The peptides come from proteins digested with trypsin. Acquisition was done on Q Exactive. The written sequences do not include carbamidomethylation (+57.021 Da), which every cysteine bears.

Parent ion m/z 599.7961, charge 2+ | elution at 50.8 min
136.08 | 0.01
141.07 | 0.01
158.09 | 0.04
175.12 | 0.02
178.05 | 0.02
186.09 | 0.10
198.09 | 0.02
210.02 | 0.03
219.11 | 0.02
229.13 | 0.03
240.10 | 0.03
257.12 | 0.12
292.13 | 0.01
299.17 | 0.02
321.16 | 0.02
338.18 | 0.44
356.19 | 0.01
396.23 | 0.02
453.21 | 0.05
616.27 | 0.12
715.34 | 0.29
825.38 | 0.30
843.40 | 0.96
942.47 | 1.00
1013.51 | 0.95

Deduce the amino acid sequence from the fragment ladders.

The precursor is at m/z 599.7961, its charge is 2+, and its neutral mass is 1197.578 Da.

y ladder as read from the C-terminus, with water plus a proton (19.018) as the base:
y1 175.12: +156.10 = R
y2 338.18: +163.06 = Y
y3 453.21: +115.03 = D
y4 616.27: +163.06 = Y
y5 715.34: +99.07 = V
y6 843.40: +128.06 = Q
y7 942.47: +99.07 = V
y8 1013.51: +71.04 = A
Last y -> MH+ (whole peptide): 185.07 = a gap that may be A + N, or G + Q (this step gives no order)

The b ladder begins at 1.007 (a proton) and is read from the N-terminus:
b2 186.09: +185.08 = a gap that may be A + N, or G + Q (this step gives no order)
b3 257.12: +71.03 = A
b4 356.19: +99.07 = V

Result: [gap 185.08]AVQVYDYR, incomplete where a mass is shown.

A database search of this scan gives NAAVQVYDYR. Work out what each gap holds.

185.08 = NA (calculated 185.080)
Whole peptide: calculated 1197.578 Da, measured 1197.578.

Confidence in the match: 99%
Annotation:
136.08: imm Y
158.09: a2
175.12: y1
186.09: b2
229.13: a3
240.10: b3-NH3
257.12: b3
299.17: int AVQ
321.16: y2-NH3
338.18: y2
356.19: b4
453.21: y3
616.27: y4
715.34: y5
825.38: y6-H2O
843.40: y6
942.47: y7
1013.51: y8